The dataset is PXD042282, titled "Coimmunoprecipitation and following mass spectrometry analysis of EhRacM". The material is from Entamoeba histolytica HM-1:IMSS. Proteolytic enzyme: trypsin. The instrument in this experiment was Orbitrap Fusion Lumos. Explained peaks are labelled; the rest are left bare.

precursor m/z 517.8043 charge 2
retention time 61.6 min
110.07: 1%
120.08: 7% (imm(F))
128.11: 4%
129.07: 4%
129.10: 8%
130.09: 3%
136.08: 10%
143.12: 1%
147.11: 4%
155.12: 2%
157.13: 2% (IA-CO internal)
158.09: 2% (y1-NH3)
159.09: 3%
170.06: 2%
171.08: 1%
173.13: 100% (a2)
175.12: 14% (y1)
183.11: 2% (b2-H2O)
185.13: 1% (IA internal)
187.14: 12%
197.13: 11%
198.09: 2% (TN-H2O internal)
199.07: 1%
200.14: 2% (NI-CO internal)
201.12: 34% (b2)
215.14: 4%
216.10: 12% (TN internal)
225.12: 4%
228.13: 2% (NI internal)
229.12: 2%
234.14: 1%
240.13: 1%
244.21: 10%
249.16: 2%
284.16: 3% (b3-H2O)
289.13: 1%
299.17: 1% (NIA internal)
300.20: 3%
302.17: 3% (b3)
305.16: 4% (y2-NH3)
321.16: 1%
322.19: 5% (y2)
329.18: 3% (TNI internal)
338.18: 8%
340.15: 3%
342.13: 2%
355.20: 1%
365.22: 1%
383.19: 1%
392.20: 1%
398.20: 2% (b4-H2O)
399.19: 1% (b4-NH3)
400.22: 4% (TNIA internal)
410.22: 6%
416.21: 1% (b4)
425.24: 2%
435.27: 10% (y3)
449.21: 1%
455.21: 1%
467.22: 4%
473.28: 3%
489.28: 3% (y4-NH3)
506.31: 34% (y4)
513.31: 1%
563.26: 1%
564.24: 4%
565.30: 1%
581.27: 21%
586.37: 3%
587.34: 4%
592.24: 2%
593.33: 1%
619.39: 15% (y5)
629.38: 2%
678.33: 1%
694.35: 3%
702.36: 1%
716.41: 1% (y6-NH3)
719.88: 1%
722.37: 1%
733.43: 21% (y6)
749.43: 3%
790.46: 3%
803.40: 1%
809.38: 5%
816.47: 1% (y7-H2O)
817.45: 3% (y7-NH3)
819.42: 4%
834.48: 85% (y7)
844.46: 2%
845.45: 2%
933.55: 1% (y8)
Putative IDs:
1) TVTNIAIFR: confident
Molecular formula: C47H79N13O13 | Mass error: +1.9 ppm | Explained intensity: 66% | Backbone bonds with an ion: 8 of 8 | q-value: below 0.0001 | Protein: aspartate--tRNA ligase (EHI_175050, C4LZN0) | Measured neutral mass: 1033.594 Da | Order not shown by the fragments: none